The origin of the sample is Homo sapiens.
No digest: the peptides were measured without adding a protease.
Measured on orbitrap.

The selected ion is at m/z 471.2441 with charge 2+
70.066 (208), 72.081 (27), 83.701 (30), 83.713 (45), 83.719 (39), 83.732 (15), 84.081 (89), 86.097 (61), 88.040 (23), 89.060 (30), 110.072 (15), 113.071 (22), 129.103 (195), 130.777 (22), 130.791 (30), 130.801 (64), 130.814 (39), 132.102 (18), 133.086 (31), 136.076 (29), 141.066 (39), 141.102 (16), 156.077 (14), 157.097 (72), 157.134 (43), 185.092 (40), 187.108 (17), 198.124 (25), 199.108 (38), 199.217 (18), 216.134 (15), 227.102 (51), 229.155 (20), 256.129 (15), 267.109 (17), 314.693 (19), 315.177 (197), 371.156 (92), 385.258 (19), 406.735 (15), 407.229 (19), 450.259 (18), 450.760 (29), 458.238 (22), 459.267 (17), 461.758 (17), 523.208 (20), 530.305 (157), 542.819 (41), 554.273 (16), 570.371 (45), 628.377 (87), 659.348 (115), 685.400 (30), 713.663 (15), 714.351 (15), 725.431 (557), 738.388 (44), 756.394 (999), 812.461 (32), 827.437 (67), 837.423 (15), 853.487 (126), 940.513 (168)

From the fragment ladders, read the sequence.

Precursor m/z 471.2441, charge 2+, neutral mass 940.474 Da.

For the y series, read from the C-terminus and start from water plus a proton (19.018):
y1 132.102: +113.084 = L/I
y? 459.267: +327.165 = a stretch of undetermined residues
y? 530.305: +71.038 = A
y? 659.348: +129.043 = E
y? 756.394: +97.046 = P
y? 827.437: +71.043 = A
Gap from the last y ion to MH+: 114.04 = N

Reading, N- to C-terminus: NAPEA[gap 327.165]L (unresolved stretches are given as masses). L = Leu or Ile.

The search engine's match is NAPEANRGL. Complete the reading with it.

Gap 327.165 -> NRG (327.166)
Whole peptide: calculated 940.473 Da, measured 940.474.

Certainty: 99%
Explained peaks: 132.102 [y1], 459.267 [y4], 530.305 [y5], 659.348 [y6], 756.394 [y7], 827.437 [y8], 738.388 [y7-H2O], 70.066 [immonium P], 86.097 [immonium L/I]